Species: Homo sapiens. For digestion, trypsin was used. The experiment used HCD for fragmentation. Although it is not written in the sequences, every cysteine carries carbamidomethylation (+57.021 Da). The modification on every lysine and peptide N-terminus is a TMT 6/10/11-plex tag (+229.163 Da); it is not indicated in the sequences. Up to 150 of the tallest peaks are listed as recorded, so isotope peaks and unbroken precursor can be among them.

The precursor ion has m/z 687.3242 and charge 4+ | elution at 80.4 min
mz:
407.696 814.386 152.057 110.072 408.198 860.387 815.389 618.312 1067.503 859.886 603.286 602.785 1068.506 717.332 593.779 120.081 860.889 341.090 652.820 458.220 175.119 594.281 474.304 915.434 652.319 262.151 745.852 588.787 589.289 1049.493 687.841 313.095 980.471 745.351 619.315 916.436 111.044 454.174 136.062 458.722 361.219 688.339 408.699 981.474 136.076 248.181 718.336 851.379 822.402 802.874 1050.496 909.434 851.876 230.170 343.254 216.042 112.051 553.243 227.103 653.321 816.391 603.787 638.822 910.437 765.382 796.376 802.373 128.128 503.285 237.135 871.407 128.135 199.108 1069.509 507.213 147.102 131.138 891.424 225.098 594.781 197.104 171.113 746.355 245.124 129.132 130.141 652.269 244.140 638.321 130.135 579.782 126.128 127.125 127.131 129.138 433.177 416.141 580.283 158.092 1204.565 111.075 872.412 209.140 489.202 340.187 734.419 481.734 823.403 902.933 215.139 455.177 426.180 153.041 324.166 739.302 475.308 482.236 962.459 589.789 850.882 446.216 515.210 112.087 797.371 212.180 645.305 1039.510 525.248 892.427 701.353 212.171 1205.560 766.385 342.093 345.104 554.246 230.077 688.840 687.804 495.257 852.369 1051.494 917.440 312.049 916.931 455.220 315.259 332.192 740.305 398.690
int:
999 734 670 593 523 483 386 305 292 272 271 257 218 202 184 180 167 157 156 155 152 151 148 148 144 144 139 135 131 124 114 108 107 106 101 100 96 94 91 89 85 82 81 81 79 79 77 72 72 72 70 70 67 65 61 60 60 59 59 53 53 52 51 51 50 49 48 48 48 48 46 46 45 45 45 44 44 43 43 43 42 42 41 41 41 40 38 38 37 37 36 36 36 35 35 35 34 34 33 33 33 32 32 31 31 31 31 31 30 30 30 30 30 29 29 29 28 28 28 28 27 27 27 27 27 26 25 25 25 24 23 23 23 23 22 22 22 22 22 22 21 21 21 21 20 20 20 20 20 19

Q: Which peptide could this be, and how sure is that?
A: LCDFGSASHVADNDITPY(ph)LVSR (confidence 0.99)

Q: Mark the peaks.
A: 407.70 (y6²⁺); 814.39 (y6); 110.07 (imm. H); 408.20 (y6²⁺ M+1); 860.39 (b14²⁺ M+1); 815.39 (y6 M+1); 618.31 (b3); 1067.50 (b8); 859.89 (b14²⁺); 603.29 (b9²⁺ M+1); 602.79 (b9²⁺); 1068.51 (b8 M+1); 717.33 (y5); 593.78 (b9-H2O²⁺); 120.08 (imm. F); 860.89 (b14²⁺ M+2); 341.09 (internal PY(ph)); 652.82 (b10²⁺ M+1); 458.22 (y7²⁺); 175.12 (y1); 594.28 (b9-H2O²⁺ M+1); 474.30 (y4); 915.43 (y7); 652.32 (b10²⁺); 262.15 (y2); 745.85 (b12²⁺ M+1); 1049.49 (b8-H2O); 313.10 (internal PY(ph)-CO); 980.47 (b7); 745.35 (b12²⁺); 619.32 (b3 M+1); 916.44 (y7 M+1); 454.17 (internal PY(ph)L); 458.72 (y7²⁺ M+1); 361.22 (y3); 408.70 (y6²⁺ M+2); 981.47 (b7 M+1); 136.08 (imm. Y); 718.34 (y5 M+1); 851.38 (b14-NH3²⁺); 822.40 (b5); 802.87 (b13²⁺ M+1); 1050.50 (b8-H2O M+1); 909.43 (b6); 851.88 (b14-NH3²⁺ M+1); 230.17 (tag ion); 343.25 (b1); 216.04 (imm. Y(ph)); 553.24 (internal PY(ph)LV); 653.32 (b10²⁺ M+2); 816.39 (y6 M+2); 603.79 (b9²⁺ M+2); 910.44 (b6 M+1); 765.38 (b4); 796.38 (y6-H2O); 802.37 (b13²⁺); 128.13 (reporter ion); 503.29 (b2); 237.14 (internal HV); 128.14 (reporter ion); 199.11 (internal TP); 1069.51 (b8 M+2); 131.14 (reporter ion); 891.42 (b6-H2O); 225.10 (internal SH); 594.78 (b9-H2O²⁺ M+2); 197.10 (internal SH-CO); 171.11 (internal VA); 746.36 (b12²⁺ M+2); 245.12 (y2-NH3); 129.13 (reporter ion); 130.14 (reporter ion); 244.14 (y2-H2O); 130.14 (reporter ion); 126.13 (reporter ion); 127.13 (reporter ion); 127.13 (reporter ion); 129.14 (reporter ion); 416.14 (internal ADND); 158.09 (y1-NH3); 1204.57 (b9); 111.08 (imm. H M+1); 209.14 (internal HV-CO); 823.40 (b5 M+1); 215.14 (internal IT); 455.18 (internal PY(ph)L M+1); 324.17 (internal SHV); 475.31 (y4 M+1); 962.46 (b7-H2O); 850.88 (b14-H2O²⁺); 112.09 (imm. R-NH3); 1039.51 (a8); 892.43 (b6-H2O M+1); 1205.56 (b9 M+1); 766.39 (b4 M+1); 342.09 (internal PY(ph) M+1); 345.10 (internal DND); 554.25 (internal PY(ph)LV M+1); 230.08 (internal DN); 1051.49 (b8-H2O M+2); 917.44 (y7 M+2); 315.26 (a1); 398.69 (y6-H2O²⁺)

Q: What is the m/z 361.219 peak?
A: It is y3 at m/z 361.219: the last 3 residues (VSR), charge 1+.

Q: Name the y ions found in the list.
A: y1, y2, y3, y4, y5, y6 and y7.